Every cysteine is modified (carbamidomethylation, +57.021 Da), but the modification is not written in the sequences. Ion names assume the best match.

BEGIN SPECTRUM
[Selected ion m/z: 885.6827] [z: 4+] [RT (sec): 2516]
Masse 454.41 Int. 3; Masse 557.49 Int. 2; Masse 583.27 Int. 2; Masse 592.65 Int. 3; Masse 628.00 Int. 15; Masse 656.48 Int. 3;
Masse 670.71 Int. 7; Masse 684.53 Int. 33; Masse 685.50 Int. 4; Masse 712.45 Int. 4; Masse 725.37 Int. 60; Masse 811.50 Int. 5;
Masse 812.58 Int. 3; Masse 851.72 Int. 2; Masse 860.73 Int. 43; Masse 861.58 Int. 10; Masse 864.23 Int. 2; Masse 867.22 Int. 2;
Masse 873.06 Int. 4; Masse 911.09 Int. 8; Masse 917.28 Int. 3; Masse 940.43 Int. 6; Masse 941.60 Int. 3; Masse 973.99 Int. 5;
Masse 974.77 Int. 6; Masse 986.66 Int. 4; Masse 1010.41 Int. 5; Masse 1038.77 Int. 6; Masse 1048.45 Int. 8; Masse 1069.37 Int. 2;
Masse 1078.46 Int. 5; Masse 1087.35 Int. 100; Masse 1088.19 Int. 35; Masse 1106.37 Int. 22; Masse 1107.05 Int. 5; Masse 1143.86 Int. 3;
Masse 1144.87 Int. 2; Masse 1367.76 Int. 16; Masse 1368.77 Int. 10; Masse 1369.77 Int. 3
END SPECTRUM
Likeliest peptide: no confident match
Neutral mass: 3538.702 Da

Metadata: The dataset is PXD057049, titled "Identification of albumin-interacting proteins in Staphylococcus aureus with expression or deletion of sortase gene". Organism: Staphylococcus aureus. Sample conditions: genotype: srtA deletion; treatment: albumin bait; extract: albumin pull-down. The peptides come from proteins digested with trypsin. Data were collected with CID fragmentation on LTQ Orbitrap Elite. MS2 resolution: low (0.5 m/z tolerance).